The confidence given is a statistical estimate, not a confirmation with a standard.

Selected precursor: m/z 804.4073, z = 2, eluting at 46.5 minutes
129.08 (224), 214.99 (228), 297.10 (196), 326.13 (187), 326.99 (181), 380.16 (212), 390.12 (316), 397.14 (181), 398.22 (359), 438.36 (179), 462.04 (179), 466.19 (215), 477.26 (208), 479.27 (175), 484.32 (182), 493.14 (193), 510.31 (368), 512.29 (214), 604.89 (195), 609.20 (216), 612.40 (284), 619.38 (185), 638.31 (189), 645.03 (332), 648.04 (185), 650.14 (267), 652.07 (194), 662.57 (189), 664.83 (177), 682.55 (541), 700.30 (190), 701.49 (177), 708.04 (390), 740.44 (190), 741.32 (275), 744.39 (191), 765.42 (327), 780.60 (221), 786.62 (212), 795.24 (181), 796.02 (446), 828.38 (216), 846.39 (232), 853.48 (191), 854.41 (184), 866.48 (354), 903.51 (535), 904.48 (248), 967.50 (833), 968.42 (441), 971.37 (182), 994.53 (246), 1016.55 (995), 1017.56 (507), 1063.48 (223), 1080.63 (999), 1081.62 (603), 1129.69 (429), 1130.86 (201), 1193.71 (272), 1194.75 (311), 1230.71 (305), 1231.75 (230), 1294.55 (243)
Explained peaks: y4 = 390.12, y7 +IM(+15.99)D = 765.42, y8 +T = 866.48, y9 +T = 967.50, y9++ = 484.32, y10 +L = 1080.63, y11 +I = 1193.71, y12++ +T = 648.04, b3-NH3 = 297.10, b4-NH3 = 398.22, b5-H2O = 510.31, y9 isotope = 968.42, y10 isotope = 1081.62
Plausible peptides: {"ANQTILTTIM(+15.99)DASGR": "very strong"}
Modifications: oxidation on M10; Monoisotopic mass: 1606.7985 Da; Error: +1.0 ppm; Neutral mass: 1606.800 Da

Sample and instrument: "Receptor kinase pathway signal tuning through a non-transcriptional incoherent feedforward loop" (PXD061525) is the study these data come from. The material is from Arabidopsis thaliana. Sample details: treatment: CLE45 peptide; material: roots; dose: 20 nM; time: 3 h treatment; extract: anti-GFP immunoprecipitate, gel lane 15-250 kDa. Digestion enzyme: trypsin. MS instrument: Orbitrap Fusion. Low-resolution MS/MS; allow 0.5 m/z on fragment masses.